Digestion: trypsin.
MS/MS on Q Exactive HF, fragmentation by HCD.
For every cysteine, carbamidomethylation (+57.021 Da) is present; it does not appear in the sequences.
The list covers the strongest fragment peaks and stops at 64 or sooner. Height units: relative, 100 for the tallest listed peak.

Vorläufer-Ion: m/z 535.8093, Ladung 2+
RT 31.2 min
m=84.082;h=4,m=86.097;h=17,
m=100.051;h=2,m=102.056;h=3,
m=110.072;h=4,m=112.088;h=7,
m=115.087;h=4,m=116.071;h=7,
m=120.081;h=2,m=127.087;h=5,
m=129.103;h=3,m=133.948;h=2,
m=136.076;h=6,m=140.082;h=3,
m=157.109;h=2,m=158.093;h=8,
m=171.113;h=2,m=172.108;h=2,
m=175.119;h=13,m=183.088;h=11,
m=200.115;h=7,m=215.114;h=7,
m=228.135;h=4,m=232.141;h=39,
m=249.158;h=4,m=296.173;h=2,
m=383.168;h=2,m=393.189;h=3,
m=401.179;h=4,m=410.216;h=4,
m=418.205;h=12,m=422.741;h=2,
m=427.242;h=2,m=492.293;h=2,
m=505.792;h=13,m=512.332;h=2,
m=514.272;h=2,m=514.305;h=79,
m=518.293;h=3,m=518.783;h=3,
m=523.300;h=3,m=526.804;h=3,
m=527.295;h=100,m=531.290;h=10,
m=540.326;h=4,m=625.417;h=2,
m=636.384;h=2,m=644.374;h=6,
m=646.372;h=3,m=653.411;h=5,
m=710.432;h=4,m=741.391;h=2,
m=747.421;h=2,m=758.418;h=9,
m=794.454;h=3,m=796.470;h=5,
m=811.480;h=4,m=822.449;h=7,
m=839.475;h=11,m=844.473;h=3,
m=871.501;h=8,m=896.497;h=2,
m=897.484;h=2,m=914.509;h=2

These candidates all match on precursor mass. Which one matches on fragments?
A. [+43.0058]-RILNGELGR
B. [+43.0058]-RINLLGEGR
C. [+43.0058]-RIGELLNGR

[+43.0058]-RINLLGEGR, choice B. Matching the b and y ions to the spectrum gives 9 for A, 14 for B and 7 for C.

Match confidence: 85%
Peak assignments: 86.097 (Imm-L/I); 102.056 (Imm-E); 112.088 (Imm-R-NH3); 157.109 (y1-H2O+); 158.093 (y1-NH3+); 171.113 (internal LG); 175.119 (y1+); 200.115 (b1+); 215.114 (y2-NH3+); 228.135 (internal IN); 232.141 (y2+); 296.173 (b2-NH3+); 401.179 (y4-NH3+); 410.216 (b3-NH3+); 418.205 (y4+); 427.242 (b3+); 512.332 (a4+); 523.300 (b4-NH3+); 526.804 (parent-H2O++); 527.295 (parent-NH3++); 531.290 (y5+); 540.326 (b4+); 625.417 (a5+); 636.384 (b5-NH3+); 644.374 (y6+); 653.411 (b5+); 710.432 (b6+); 741.391 (y7-NH3+); 758.418 (y7+); 811.480 (a7+); 822.449 (b7-NH3+); 839.475 (b7+); 871.501 (y8+); 896.497 (b8+)